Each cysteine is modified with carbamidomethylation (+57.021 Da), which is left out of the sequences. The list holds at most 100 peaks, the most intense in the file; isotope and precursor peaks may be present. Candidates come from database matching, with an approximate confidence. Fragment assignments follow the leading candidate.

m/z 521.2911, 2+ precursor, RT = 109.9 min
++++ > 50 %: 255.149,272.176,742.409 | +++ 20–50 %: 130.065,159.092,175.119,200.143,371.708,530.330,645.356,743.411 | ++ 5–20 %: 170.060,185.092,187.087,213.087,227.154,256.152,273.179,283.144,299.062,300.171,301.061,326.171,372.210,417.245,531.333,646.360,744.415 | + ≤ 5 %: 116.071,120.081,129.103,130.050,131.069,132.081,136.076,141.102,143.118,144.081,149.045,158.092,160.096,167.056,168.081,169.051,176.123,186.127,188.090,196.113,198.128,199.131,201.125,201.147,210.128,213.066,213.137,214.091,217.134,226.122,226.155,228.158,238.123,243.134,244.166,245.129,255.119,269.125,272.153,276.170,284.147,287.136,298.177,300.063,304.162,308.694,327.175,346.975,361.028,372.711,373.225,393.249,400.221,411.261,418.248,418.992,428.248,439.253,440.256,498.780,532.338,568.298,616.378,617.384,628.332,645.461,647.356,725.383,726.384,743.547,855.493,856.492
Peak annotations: y1 175.119, y2 304.162, y3 417.245, y4 530.330, y5 645.356, y6 742.409, y6²⁺ 371.708, y7 855.493, y7²⁺ 428.248, b2 300.171, y1-NH3 158.092, y2-NH3 287.136, y3-NH3 400.221, y5-NH3 628.332, y6-NH3 725.383, a2 272.176, int(PD-CO) 185.092, int(PD) 213.087, int(IE) 243.134, int(LPD) 326.171, int(LPDI) 439.253, int(PDIIE) 568.298, imm W 159.092, imm W+i 160.096, y1+i 176.123, int(PD)+i 214.091, a2+i 273.179, int(LPD)+i 327.175, y6²⁺+i 372.210, y6²⁺+2i 372.711, y3+i 418.248, int(LPDI)+i 440.256, y4+i 531.333, y4+2i 532.338, y5+i 646.360, y6-NH3+i 726.384, y6+i 743.411, y6+2i 744.415, y7+i 856.492
Candidates:
  WLPDIIER [99%]
Formula: C49H76N12O13
Share of listed intensity explained: 65%
Bond coverage: 7 of 7
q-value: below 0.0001
Measured neutral mass: 1040.568 Da
Order not fixed by the main ion series: none

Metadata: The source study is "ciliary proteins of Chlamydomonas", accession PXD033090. Material from Chlamydomonas reinhardtii was analysed. Cleaved with trypsin. For these measurements the instrument was Q Exactive HF and fragmentation was done by HCD.